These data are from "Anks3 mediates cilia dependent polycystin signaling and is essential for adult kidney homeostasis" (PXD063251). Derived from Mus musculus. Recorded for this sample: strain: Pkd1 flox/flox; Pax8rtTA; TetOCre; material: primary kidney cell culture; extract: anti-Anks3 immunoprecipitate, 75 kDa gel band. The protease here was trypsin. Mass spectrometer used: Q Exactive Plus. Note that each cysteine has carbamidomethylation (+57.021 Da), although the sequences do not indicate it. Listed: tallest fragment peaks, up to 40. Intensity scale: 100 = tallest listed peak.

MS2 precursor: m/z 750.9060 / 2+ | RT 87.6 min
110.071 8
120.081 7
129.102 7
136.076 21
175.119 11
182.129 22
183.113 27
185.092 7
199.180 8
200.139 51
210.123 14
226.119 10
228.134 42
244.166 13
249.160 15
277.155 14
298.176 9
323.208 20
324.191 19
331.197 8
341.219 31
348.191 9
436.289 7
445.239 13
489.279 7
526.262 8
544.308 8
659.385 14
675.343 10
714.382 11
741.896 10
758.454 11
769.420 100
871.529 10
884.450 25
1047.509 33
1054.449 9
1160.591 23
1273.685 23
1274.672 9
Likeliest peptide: QVLLYDPQVNSPK - 99%
Calculated monoisotopic mass: 1499.7984 Da
Bond coverage: 9 of 12
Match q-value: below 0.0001
Annotated peaks: 129.102 [y1-H2O], 136.076 [imm. Y], 185.092 [internal SP], 200.139 [a2], 210.123 [b2-H2O], 226.119 [internal PQ], 228.134 [b2], 244.166 [y2], 249.160 [internal LY-CO], 277.155 [internal LY], 323.208 [b3-H2O], 324.191 [b3-NH3], 331.197 [y3], 341.219 [b3], 436.289 [b4-H2O], 445.239 [y4], 526.262 [internal PQVNS], 544.308 [y5], 714.382 [b6-H2O], 741.896 [precursor-H2O++], 769.420 [y7], 884.450 [y8], 1047.509 [y9], 1160.591 [y10], 1273.685 [y11]